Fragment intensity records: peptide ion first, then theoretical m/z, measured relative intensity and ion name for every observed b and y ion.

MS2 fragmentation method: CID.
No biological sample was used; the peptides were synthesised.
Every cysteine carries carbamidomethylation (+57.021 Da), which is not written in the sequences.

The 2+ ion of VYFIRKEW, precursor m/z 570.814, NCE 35
205.097   0.21 <y1>
263.139   0.28 <b2>
334.140   0.05 <y2>
340.200   0.03 <b5(2+)>
366.214   0.15 <y5(2+)>
404.247   0.04 <b6(2+)>
410.207   0.18 <b3>
439.748   1.00 <y6(2+)>
462.235   0.11 <y3>
468.769   0.81 <b7(2+)>
521.279   0.74 <y7(2+)>
523.292   0.05 <b4>
618.336   0.21 <y4>
679.393   0.13 <b5>
731.420   0.37 <y5>
807.488   0.29 <b6>
878.488   0.98 <y6>
936.530   0.29 <b7>
1041.552   0.09 <y7>

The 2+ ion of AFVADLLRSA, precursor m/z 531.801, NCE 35
177.087   0.23 <y2>
219.113   0.37 <b2>
318.181   0.42 <b3>
333.188   0.65 <y3>
373.214   0.02 <y7(2+)>
389.218   0.23 <b4>
422.748   0.25 <y8(2+)>
443.761   1.00 <b8(2+)>
446.272   0.56 <y4>
487.277   0.86 <b9(2+)>
496.282   0.16 <y9(2+)>
504.245   0.23 <b5>
559.356   0.20 <y5>
617.329   0.44 <b6>
674.383   0.56 <y6>
730.413   0.51 <b7>
745.420   0.89 <y7>
844.489   0.54 <y8>
886.515   0.98 <b8>
973.547   0.05 <b9>
991.557   0.01 <y9>

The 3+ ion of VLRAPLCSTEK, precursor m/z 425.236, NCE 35
147.113   0.02 <y1>
185.134   0.14 <b3(2+)>
213.160   0.10 <b2>
220.653   0.02 <b4(2+)>
232.621   0.03 <y4(2+)>
269.179   0.41 <b5(2+)>
276.155   0.02 <y2>
312.637   0.30 <y5(2+)>
325.721   0.56 <b6(2+)>
369.261   0.04 <b3>
377.203   0.07 <y3>
405.736   0.38 <b7(2+)>
417.705   0.05 <y7(2+)>
440.298   0.07 <b4>
449.252   0.03 <b8(2+)>
453.223   0.03 <y8(2+)>
464.235   0.59 <y4>
499.776   0.02 <b9(2+)>
531.274   0.86 <y9(2+)>
537.351   0.05 <b5>
564.298   0.06 <b10(2+)>
587.816   1.00 <y10(2+)>
624.266   0.78 <y5>
650.435   0.22 <b6>
737.350   0.04 <y6>
810.465   0.02 <b7>

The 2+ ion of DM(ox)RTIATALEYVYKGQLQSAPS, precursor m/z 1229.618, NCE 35
633.302   0.02 <b5>
704.340   0.02 <b6>
787.394   0.02 <y8>
805.387   0.06 <b7>
876.424   0.26 <b8>
877.952   0.04 <y16(2+)>
915.489   0.11 <y9>
928.964   0.02 <b16(2+)>
989.508   0.11 <b9>
1049.536   0.04 <b18(2+)>
1078.553   0.19 <y10>
1093.052   0.02 <b19(2+)>
1098.587   0.02 <y20(2+)>
1118.551   0.19 <b10>
1128.570   0.15 <b20(2+)>
1172.104   1.00 <y21(2+)>
1177.621   0.13 <y11>
1281.614   0.13 <b11>
1340.684   0.11 <y12>
1380.683   0.32 <b12>
1469.727   0.04 <y13>
1543.746   0.15 <b13>
1582.811   0.02 <y14>
1653.848   0.02 <y15>
1671.841   0.13 <b14>

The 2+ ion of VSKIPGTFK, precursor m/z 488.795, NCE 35
187.108   0.04 <b2>
226.629   0.02 <y4(2+)>
294.181   0.02 <y2>
315.203   0.15 <b3>
395.745   0.45 <y7(2+)>
428.287   0.46 <b4>
439.261   0.48 <y8(2+)>
452.250   0.03 <y4>
549.303   1.00 <y5>
662.387   0.45 <y6>
683.409   0.02 <b7>
790.482   0.16 <y7>
830.477   0.06 <b8>
877.514   0.06 <y8>

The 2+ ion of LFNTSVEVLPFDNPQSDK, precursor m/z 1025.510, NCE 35
574.283   0.05 <y5>
662.351   0.01 <b6>
688.326   0.06 <y6>
791.393   0.02 <b7>
803.353   0.03 <y7>
838.412   0.01 <y15(2+)>
890.462   0.10 <b8>
895.434   0.01 <y16(2+)>
950.421   0.02 <y8>
968.968   0.06 <y17(2+)>
1003.546   0.24 <b9>
1047.474   1.00 <y9>
1160.558   0.41 <y10>
1259.627   0.09 <y11>
1362.694   0.02 <b12>
1388.669   0.14 <y12>
1476.737   0.02 <b13>
1487.738   0.04 <y13>
1574.770   0.02 <y14>

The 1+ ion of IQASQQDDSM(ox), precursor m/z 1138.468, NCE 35
483.139   0.03 <y4>
528.278   0.08 <b5>
611.198   0.33 <y5>
656.336   0.20 <b6>
739.256   0.23 <y6>
771.363   0.37 <b7>
826.288   0.52 <y7>
886.390   0.72 <b8>
897.325   1.00 <y8>
973.422   0.55 <b9>
1025.384   0.07 <y9>

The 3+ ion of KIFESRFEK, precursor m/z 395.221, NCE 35
147.113   0.11 <y1>
242.186   0.01 <b2>
276.155   0.01 <y2>
290.166   0.02 <y4(2+)>
333.682   0.77 <y5(2+)>
381.219   0.05 <b6(2+)>
389.255   1.00 <b3>
423.224   0.01 <y3>
454.753   0.02 <b7(2+)>
471.738   0.56 <y7(2+)>
518.297   0.09 <b4>
519.274   0.19 <b8(2+)>
528.280   0.54 <y8(2+)>
605.329   0.01 <b5>
666.357   0.02 <y5>
795.400   0.02 <y6>